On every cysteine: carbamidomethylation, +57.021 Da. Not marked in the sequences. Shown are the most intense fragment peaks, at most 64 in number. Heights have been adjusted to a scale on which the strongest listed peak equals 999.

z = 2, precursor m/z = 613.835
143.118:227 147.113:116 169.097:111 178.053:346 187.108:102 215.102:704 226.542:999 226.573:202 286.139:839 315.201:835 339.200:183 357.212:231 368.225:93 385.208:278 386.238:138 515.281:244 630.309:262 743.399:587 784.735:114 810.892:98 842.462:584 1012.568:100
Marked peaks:
y1: 147.113
y3: 315.201
y4: 386.238
y5: 515.281
y6: 630.309
y7: 743.399
y8: 842.462
y10: 1012.568
b2: 215.102
b3: 286.139
b4: 385.208
a2: 187.108
a4: 357.212
int. AP: 169.097
Best match: VDAVVLDEAPAK (confidence 99%)
Modifications: none
Chemical formula: C54H91N13O19
Share of listed intensity explained: 69%
Backbone bonds with an ion: 9 of 11
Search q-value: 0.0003
Source protein: Amino acid ABC transporter substrate-binding protein, PAAT family (Ferpe_1208, H9UCQ3)
Observed mass: 1225.655 Da

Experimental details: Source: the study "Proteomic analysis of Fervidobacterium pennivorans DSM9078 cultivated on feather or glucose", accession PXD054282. Sample origin: Fervidobacterium pennivorans DSM 9078. enzyme=trypsin. Recorded on Orbitrap Exploris 480.